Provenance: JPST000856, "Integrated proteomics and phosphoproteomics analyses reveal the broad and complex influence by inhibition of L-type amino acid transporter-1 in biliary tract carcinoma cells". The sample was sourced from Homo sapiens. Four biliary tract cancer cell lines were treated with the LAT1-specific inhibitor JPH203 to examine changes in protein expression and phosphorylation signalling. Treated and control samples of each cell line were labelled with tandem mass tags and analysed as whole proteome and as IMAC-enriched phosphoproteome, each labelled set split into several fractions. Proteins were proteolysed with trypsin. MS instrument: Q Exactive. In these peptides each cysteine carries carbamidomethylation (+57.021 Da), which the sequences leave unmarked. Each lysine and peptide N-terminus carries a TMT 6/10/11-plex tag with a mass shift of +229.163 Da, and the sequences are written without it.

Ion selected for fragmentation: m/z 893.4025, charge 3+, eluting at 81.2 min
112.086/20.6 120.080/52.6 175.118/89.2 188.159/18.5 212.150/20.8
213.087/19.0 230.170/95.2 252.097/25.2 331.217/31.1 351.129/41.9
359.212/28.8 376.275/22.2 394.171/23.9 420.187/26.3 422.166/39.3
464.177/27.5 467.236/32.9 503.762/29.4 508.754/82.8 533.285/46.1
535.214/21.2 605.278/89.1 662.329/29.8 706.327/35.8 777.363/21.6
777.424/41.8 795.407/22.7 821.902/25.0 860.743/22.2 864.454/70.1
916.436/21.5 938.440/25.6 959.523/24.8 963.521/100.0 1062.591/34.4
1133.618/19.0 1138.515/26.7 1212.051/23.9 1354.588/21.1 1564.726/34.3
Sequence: EMDTART(+79.97)PLSEAEFEEIMNR (very high, 99%)
Elemental formula: C106[13C]4H178N28[15N]O42PS2
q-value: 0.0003
Order not fixed by the main ion series: M2-D3, P8-L9, S10-E11, A12-E13, F14-E15, I17-N19
Fragment assignments: immonium R-NH3 at 112.09, immonium F at 120.08, y1 at 175.12, intact tag at 230.17, a1 at 331.22, b1 at 359.21, b6++ at 467.24, b7-H3PO4++ at 508.75, y4 at 533.29, b3 at 605.28, y5 at 662.33, b4 at 706.33, b5 at 777.36, b13-H3PO4++ at 821.90, p-H3PO4+++ at 860.74, b6-NH3 at 916.44, y7 at 938.44, y9 at 1138.52, y11 at 1354.59, y13 at 1564.73